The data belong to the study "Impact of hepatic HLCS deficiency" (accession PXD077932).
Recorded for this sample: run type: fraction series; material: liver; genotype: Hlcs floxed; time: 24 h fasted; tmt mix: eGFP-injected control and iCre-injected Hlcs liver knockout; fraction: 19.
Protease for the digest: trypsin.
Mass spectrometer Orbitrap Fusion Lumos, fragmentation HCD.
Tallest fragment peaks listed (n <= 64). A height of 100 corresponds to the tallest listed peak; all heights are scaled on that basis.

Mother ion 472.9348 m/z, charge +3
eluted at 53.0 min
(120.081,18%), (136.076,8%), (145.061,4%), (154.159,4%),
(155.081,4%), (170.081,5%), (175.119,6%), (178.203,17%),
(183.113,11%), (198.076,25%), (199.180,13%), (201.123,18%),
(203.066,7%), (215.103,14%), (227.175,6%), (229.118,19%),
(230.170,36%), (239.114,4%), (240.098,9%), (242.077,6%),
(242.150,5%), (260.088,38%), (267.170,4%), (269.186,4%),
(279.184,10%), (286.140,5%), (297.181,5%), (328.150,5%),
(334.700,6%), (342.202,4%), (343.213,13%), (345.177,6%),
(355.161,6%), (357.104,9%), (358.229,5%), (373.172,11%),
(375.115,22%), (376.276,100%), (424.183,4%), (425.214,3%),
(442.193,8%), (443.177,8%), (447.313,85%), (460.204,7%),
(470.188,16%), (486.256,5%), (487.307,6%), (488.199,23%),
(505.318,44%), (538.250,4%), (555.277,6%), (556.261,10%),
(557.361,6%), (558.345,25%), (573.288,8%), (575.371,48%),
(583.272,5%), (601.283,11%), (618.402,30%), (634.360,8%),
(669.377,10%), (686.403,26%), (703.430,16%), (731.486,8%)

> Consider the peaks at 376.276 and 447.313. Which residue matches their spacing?
The difference is 71.037, which corresponds to alanine (A), residue mass 71.037.

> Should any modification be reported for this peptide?
Yes. The peptide carries the following: a TMT 6/10/11-plex tag on K11.

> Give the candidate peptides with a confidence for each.
1. LDSGDLLQQAK[TMT6plex], 99%

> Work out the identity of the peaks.
m/z 376.28: y1
m/z 447.31: y2
m/z 575.37: y3
m/z 703.43: y4
m/z 229.12: b2
m/z 373.17: b4
m/z 488.20: b5
m/z 601.28: b6
m/z 557.36: y3-H2O
m/z 558.35: y3-NH3
m/z 686.40: y4-NH3
m/z 355.16: b4-H2O
m/z 470.19: b5-H2O
m/z 583.27: b6-H2O
m/z 201.12: a2
m/z 345.18: a4
m/z 460.20: a5
m/z 573.29: a6
m/z 145.06: int SG
m/z 199.18: int LL-CO
m/z 203.07: int DS
m/z 227.18: int LL
m/z 242.08: int DSG-H2O
m/z 242.15: int LQ
m/z 260.09: int DSG
m/z 286.14: int GDL
m/z 342.20: int DLL
m/z 375.12: int DSGD
m/z 230.17: cleaved tag

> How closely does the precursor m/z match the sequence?
Compared with the calculated m/z (472.9347), the error amounts to +0.2 ppm.